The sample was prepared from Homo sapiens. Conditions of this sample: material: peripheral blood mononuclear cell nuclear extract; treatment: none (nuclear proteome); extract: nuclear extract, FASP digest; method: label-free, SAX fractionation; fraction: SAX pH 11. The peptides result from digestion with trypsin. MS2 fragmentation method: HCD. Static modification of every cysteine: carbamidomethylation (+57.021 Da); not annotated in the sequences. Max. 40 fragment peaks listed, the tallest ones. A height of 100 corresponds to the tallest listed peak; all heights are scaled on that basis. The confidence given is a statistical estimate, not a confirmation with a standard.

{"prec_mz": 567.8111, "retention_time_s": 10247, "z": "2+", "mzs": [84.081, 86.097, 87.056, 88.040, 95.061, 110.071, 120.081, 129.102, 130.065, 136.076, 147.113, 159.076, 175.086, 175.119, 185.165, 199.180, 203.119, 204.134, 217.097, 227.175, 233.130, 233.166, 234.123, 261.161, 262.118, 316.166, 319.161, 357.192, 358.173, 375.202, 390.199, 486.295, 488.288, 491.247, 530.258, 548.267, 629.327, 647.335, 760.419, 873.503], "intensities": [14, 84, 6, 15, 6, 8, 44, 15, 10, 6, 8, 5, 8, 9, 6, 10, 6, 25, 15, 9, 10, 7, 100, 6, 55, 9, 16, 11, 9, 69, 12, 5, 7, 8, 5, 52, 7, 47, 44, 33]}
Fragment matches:
147.113	y1+ +K
204.134	y2+ +G
319.161	y3+ +D
390.199	y4+ +A
491.247	y5+ +T
548.267	y6+ +G
647.335	y7+ +V
760.419	y8+ +L
873.503	y9+ +L
262.118	b2+ +NF
375.202	b3+ +L
488.288	b4+ +L
129.102	y1-H2O+
530.258	y6-H2O+
629.327	y7-H2O+
357.192	b3-H2O+
358.173	b3-NH3+
87.056	a1+
234.123	a2+
159.076	internal-GT
199.180	internal-LL-CO
227.175	internal-LL
233.166	internal-FL-CO
261.161	internal-FL
84.081	imm K-NH3
86.097	imm L/I
88.040	imm D
120.081	imm F
Candidate: NFLLVGTADGK
Confidence: very strong
Could also be: none
Molecular formula: C51H83N13O16; Error: -0.4 ppm; Intensity explained: 88%; Order not fixed by the main ion series: N1-F2